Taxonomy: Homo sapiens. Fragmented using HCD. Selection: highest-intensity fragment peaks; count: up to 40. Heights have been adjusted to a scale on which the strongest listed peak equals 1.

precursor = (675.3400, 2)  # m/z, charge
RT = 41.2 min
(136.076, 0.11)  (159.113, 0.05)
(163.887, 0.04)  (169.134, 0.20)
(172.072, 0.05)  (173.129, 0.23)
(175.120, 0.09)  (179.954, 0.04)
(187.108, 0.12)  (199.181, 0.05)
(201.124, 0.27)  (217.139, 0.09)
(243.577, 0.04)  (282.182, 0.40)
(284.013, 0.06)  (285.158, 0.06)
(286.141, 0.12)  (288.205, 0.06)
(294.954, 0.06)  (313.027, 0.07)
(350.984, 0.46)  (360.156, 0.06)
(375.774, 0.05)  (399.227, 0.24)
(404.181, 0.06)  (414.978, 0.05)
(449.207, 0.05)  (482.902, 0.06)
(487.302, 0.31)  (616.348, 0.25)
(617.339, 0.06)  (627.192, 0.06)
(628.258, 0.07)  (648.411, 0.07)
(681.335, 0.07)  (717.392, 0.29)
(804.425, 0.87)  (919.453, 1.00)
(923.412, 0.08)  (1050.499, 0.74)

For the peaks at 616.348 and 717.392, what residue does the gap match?
The gap equals 101.044 and corresponds to threonine (T), which has a residue mass of 101.048.

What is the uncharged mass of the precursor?
1348.665 Da, which is the difference m/z − 1.00728 multiplied by 2.

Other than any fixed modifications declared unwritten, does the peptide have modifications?
The answer is no.

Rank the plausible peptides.
VSIMDSTEAQLR
Assignment confidence: very high

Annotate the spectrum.
a2 at 159.113; int(SI-CO) at 173.129; y1 at 175.120; b2 at 187.108; int(SI) at 201.124; b3-H2O at 282.182; y2 at 288.205; y4 at 487.302; y5 at 616.348; y6 at 717.392; y7 at 804.425; y8 at 919.453; y9 at 1050.499

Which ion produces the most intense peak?
The peak at m/z 919.453 is the ion y8, which here means the last 8 residues (DSTEAQLR), charge 1+.

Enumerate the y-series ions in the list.
y1, y2, y4, y5, y6, y7, y8 and y9.